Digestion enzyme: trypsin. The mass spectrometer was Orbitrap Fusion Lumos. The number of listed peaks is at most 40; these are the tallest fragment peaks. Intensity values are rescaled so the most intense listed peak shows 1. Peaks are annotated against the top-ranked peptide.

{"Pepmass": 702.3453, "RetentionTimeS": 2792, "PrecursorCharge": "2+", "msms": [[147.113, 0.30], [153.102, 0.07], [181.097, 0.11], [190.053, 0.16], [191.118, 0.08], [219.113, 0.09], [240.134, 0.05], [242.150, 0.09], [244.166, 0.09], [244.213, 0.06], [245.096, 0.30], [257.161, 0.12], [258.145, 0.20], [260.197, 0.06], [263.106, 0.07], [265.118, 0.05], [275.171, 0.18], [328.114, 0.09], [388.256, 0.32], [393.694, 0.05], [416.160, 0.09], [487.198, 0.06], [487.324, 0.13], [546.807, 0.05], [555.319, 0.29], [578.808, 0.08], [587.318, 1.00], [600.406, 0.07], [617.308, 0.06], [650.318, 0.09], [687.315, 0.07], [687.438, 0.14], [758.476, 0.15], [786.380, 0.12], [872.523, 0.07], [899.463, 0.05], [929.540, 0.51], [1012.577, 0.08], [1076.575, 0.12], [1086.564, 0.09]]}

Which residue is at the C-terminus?
K, lysine.

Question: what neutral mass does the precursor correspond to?
Multiplying (m/z − 1.00728) by 2 gives a neutral mass of 1402.676 Da.

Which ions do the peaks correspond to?
147.11 y1
275.17 y2
388.26 y3
487.32 y4
600.41 y5
687.44 y6
758.48 y7
872.52 y8
929.54 y9
1076.58 y10
587.32 y11^2
328.11 b3
257.16 y2-H2O
258.15 y2-NH3
1012.58 y10-CH4SO
555.32 y11-CH4SO^2
578.81 y11-NH3^2
242.15 internal LQ
245.10 internal PM[Oxidation]
416.16 internal PM[Oxidation]GN
487.20 internal PM[Oxidation]GNA

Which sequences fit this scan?
DDPM[Oxidation]GNASLVLQK - 99%

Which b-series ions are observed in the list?
b3.

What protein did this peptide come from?
C2 domain protein, putative (EHI_015290, C4M0W7), residues 105 to 117.

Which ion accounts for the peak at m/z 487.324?
The signal at m/z 487.324 corresponds to y4, namely the last 4 residues (VLQK), charge 1+.

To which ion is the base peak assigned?
Ion: y11^2. m/z: 587.318. Corresponds to the last 11 residues (PMGNASLVLQK), charge 2+.